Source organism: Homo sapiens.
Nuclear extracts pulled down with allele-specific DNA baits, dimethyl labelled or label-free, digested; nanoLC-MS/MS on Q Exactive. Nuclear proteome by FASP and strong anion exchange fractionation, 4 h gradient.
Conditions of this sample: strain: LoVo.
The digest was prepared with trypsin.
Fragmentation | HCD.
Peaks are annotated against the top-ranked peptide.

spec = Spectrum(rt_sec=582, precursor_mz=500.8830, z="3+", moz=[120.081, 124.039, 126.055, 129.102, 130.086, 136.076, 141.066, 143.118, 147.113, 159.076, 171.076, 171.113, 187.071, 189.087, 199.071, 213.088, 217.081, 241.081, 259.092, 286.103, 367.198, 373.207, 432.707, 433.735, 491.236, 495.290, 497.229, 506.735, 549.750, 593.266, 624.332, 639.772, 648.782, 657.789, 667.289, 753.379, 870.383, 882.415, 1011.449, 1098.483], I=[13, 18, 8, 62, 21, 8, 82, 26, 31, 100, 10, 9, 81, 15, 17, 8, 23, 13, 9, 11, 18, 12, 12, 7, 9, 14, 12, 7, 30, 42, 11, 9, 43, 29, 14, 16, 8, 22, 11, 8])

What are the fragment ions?
y1-H2O+: 129.102
y1-NH3+: 130.086
imm. Y: 136.076
y1+: 147.113
a2+: 159.076
b2+: 187.071
int(ES-CO): 189.087
int(ES-H2O): 199.071
int(ES): 217.081
int(EE-H2O): 241.081
int(EE): 259.092
y3+: 367.198
y7-H2O++: 432.707
y4+: 495.290
y8-H2O++: 497.229
y9++: 549.750
y10++: 593.266
y5+: 624.332
y11-H2O++: 648.782
y11++: 657.789
y6+: 753.379
y7+: 882.415
y8+: 1011.449
y9+: 1098.483

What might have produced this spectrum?
GEESSEEEEKGYK
Est. probability: 0.99

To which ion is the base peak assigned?
m/z: 159.076 | Ion: a2+ | Description: the first 2 residues (GE), charge 1+, minus CO

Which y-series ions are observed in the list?
y1, y3, y4, y5, y6, y7, y8, y9, y10 and y11.

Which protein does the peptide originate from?
HIRA-interacting protein 3 (HIRIP3, Q9BW71), residues 156 to 168.

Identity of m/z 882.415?
m/z 882.415 represents y7+, namely the last 7 residues (EEEKGYK), charge 1+.